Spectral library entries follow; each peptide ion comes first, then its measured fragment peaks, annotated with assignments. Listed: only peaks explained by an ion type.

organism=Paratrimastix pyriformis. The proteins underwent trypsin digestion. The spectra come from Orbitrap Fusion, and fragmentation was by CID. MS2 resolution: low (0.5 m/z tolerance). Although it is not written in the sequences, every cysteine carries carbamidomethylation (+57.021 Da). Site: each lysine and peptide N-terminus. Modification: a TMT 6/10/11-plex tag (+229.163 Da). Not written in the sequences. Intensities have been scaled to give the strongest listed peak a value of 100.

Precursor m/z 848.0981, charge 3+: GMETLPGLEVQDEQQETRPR
Peak: 272.22 / 11.5 y2
Peak: 457.78 / 23.1 y7^2
Peak: 522.24 / 75.1 y8^2
Peak: 529.32 / 17.9 y4
Peak: 547.18 / 16.8 b3
Peak: 630.25 / 11.5 b4-H2O
Peak: 648.27 / 36.3 b4
Peak: 693.32 / 40.3 y11^2 or b11^2
Peak: 743.26 / 12.8 b5-H2O
Peak: 761.43 / 100.0 b5
Peak: 769.42 / 9.4 y6-NH3
Peak: 891.51 / 36.3 y15^2
Peak: 915.36 / 19.9 b7
Peak: 948.08 / 10.0 y16^2
Peak: 998.43 / 24.7 y17^2 or b16-H2O^2
Peak: 1026.48 / 9.7 y8-NH3
Peak: 1028.62 / 12.5 b8
Peak: 1043.48 / 11.7 y8
Peak: 1128.64 / 13.3 y19^2
Peak: 1136.17 / 30.3 b18^2
Peak: 1141.46 / 11.5 y9-NH3
Peak: 1157.76 / 39.8 b9
Peak: 1158.86 / 11.4 b9 M+1
Peak: 1184.86 / 9.5 b19^2
Peak: 1256.74 / 12.0 b10
Peak: 1499.82 / 36.8 b12
Posterior probability: 99%

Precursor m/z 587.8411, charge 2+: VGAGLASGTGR
Peak: 230.21 / 44.8 y5-H2O^2
Peak: 301.31 / 20.0 a1
Peak: 329.30 / 31.8 b1
Peak: 373.22 / 5.1 y4-NH3
Peak: 386.27 / 12.9 b2
Peak: 390.22 / 5.1 y4
Peak: 429.30 / 7.7 a3
Peak: 457.31 / 17.4 b3
Peak: 460.16 / 5.5 y5-NH3
Peak: 477.40 / 11.5 y5
Peak: 514.19 / 15.3 b4
Peak: 531.11 / 4.6 y6-NH3
Peak: 548.24 / 19.2 y6
Peak: 578.78 / 56.2 precursor-H2O^2
Peak: 599.36 / 8.1 a5
Peak: 627.29 / 28.7 b5
Peak: 661.24 / 5.5 y7
Peak: 698.39 / 38.7 b6
Peak: 718.28 / 23.7 y8
Peak: 785.44 / 21.1 b7
Peak: 789.23 / 12.7 y9
Peak: 842.35 / 10.9 b8
Peak: 846.51 / 100.0 y10
Peak: 943.56 / 10.6 b9
Peak: 1000.54 / 12.8 b10
Posterior probability: 99%